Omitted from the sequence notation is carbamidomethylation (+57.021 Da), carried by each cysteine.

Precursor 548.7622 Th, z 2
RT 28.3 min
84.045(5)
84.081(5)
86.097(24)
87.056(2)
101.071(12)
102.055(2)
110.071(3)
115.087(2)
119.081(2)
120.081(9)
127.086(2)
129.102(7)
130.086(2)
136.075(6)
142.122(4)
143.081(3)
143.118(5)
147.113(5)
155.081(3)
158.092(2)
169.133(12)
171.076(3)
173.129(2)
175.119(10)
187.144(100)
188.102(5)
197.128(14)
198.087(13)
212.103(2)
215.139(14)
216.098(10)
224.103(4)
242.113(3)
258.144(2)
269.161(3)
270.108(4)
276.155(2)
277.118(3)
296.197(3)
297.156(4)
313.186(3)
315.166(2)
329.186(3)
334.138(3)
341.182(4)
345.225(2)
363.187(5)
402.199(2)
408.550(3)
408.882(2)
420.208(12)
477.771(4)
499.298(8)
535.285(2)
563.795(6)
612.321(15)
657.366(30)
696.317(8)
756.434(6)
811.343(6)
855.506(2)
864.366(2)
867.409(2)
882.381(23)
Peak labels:
ion	m/z
y1	147.113
y2	276.155
y3	363.187
y4	420.208
y6	696.317
y7	811.343
y8	882.381
b2	215.139
y1-H2O	129.102
y1-NH3	130.086
y2-H2O	258.144
y4-H2O	402.199
y8-H2O	864.366
b2-H2O	197.128
a2	187.144
internal FE	277.118
internal ADF	334.138
E-H2O immonium	84.045
K-NH3 immonium	84.081
L/I immonium	86.097
E immonium	102.055
F immonium	120.081
Ranking:
#1 TIADFEGSEK | 0.99
Mass error: +1.3 ppm
Share of listed intensity explained: 54%
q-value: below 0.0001
Protein match: Myo-inositol 2-dehydrogenase putative (PHATR_3639, B5Y3B2)
Taxon: Phaeodactylum tricornutum
Probable second peptide in the scan: GSPVVPGSLQR, 2+, precursor 548.81. Ions: y1 175.119, b3 242.113, b4 341.182, y6 657.366, y7 756.434, y8 855.506

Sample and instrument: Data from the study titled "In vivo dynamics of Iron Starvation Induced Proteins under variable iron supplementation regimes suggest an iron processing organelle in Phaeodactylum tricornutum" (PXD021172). Origin (species): Phaeodactylum tricornutum. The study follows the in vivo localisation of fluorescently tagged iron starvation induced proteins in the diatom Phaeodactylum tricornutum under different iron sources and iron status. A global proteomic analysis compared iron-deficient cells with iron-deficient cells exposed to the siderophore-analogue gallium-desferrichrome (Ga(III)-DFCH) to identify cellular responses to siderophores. The sample: material: cells. The protein sample was treated with trypsin for digestion. Spectra were acquired on Q Exactive Plus.